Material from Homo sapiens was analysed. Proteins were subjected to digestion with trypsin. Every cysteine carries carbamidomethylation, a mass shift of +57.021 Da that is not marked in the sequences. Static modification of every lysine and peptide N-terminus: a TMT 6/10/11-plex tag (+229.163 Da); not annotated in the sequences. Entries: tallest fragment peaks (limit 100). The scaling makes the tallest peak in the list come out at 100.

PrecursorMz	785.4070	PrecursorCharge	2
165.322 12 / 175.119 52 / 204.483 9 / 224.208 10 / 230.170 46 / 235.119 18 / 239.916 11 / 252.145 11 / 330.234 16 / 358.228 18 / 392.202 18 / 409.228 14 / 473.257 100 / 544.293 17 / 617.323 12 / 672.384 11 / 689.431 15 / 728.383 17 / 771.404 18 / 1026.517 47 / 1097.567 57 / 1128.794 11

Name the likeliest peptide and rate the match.
#1 QDAPSAPGHAPHR - secure

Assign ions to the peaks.
y1+ 175.119, y3+ 409.228, y5+ 617.323, y7+ 771.404, y10+ 1026.517, y11+ 1097.567, b1+ 358.228, b2+ 473.257, b3+ 544.293, b5+ 728.383, y3-NH3+ 392.202, a1+ 330.234, internal-PH 235.119, cleaved tag 230.170

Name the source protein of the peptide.
Serine/threonine-protein kinase D2 (PRKD2, Q9BZL6), residues 514 to 526.

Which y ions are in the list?
y1, y3, y5, y7, y10 and y11.

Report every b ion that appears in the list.
b1, b2, b3 and b5.

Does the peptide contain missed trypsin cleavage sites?
No missed sites.